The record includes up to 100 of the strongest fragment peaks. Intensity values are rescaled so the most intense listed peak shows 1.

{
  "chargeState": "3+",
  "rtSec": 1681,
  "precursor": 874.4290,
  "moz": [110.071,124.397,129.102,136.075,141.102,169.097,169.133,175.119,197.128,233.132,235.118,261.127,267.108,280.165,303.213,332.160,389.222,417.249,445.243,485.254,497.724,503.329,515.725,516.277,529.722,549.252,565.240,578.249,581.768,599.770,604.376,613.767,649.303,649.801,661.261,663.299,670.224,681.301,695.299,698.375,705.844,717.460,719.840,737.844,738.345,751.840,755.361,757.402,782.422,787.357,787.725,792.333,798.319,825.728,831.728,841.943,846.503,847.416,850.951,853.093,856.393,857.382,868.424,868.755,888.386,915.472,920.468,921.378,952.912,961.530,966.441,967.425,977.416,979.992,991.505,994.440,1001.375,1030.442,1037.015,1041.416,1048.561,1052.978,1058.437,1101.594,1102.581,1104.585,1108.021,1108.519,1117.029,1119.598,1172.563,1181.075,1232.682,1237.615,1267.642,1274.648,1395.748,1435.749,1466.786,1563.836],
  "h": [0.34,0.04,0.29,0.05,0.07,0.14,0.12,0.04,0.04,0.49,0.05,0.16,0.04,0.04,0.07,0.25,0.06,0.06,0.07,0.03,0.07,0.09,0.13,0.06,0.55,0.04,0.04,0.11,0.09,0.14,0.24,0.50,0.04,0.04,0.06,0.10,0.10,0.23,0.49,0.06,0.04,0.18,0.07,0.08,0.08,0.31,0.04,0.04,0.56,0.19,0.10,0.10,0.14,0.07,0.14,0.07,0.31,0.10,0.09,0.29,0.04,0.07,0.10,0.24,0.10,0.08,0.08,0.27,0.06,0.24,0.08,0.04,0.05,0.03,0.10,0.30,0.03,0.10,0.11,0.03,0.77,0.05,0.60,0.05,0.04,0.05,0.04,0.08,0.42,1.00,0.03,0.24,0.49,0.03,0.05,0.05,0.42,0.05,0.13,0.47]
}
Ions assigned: imm. H at 110.071, y1-H2O at 129.102, imm. Y at 136.075, internal-PA-CO at 141.102, internal-PA at 169.097, b2-CH4SO at 197.128, a2 at 233.132, internal-HP at 235.118, b2 at 261.127, internal-EH at 267.108, y2 at 303.213, internal-PAY at 332.160, b3 at 389.222, internal-PAYL at 445.243, b4-CH4SO at 485.254, y4 at 503.329, internal-PAYLA at 516.277, b8^2 at 529.722, b4 at 549.252, b9^2 at 578.249, y5 at 604.376, b10^2 at 613.767, b5 at 663.299, b11^2 at 695.299, y12^2 at 698.375, y6 at 717.460, b12^2 at 751.840, y14^2 at 782.422, b13^2 at 787.357, y20^3 at 787.725, b6 at 792.333, y15-H2O^2 at 841.943, y7 at 846.503, y15^2 at 850.951, precursor-CH4SO^3 at 853.093, b7-CH4SO at 857.382, precursor-H2O^3 at 868.424, precursor-NH3^3 at 868.755, b15^2 at 888.386, y16^2 at 915.472, b7 at 921.378, b16^2 at 952.912, y8 at 961.530, y17^2 at 979.992, b8-CH4SO at 994.440, a8 at 1030.442, y18^2 at 1037.015, b8-NH3 at 1041.416, y9 at 1048.561, b8 at 1058.437, y10-H2O at 1101.594, y10-NH3 at 1102.581, y19-H2O^2 at 1108.021, y19-NH3^2 at 1108.519, y19^2 at 1117.029, y10 at 1119.598, y20-NH3^2 at 1172.563, y20^2 at 1181.075, y11 at 1232.682, y21^2 at 1237.615, y12 at 1395.748, y13 at 1466.786, y14 at 1563.836
Sequences that fit:
  M[Oxidation]LKC[Carbamidomethyl]NEEHPAYLASDEITTVRK - firm
Precursor error: +1.0 ppm
Share of listed intensity explained: 83%
Bonds covered: 19 of 21
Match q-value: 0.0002
Protein match: Dynamin-like GTPase OPA1, mitochondrial (OPA1, O60313)
Position in protein: 798-819
Organism: Homo sapiens
Observed mass: 2620.265 Da

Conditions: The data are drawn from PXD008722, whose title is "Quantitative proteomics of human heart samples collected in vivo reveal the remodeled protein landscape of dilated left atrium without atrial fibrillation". Organism of origin: Homo sapiens. The sample: material: right atrium biopsy; clinical group: mitral valve regurgitation; fraction: 11. Proteins were digested with trypsin. MS/MS on Q Exactive, fragmentation by HCD.